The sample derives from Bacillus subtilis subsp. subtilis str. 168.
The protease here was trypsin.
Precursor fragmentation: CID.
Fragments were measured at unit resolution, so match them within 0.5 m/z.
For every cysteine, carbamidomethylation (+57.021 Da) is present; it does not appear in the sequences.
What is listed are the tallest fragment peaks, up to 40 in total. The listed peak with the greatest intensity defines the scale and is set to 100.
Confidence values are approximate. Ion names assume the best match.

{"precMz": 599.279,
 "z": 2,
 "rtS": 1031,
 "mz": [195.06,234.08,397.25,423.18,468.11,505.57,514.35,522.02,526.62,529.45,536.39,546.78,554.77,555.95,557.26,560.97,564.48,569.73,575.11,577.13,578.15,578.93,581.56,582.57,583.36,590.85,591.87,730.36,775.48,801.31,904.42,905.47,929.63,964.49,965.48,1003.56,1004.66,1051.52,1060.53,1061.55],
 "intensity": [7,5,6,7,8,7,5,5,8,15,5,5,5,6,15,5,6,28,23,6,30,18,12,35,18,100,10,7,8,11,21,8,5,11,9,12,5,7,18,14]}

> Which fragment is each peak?
234.08 [y2], 397.25 [y3], 775.48 [y7], 904.42 [y8], 1003.56 [y9], 1060.53 [y10], 195.06 [b2], 423.18 [b4], 730.36 [b7], 801.31 [b8], 964.49 [b9], 1051.52 [b10], 905.47 [y8 13C], 965.48 [b9 13C], 1004.66 [y9 13C], 1061.55 [y10 13C]

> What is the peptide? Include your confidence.
HGVEGSYAYSK (confident)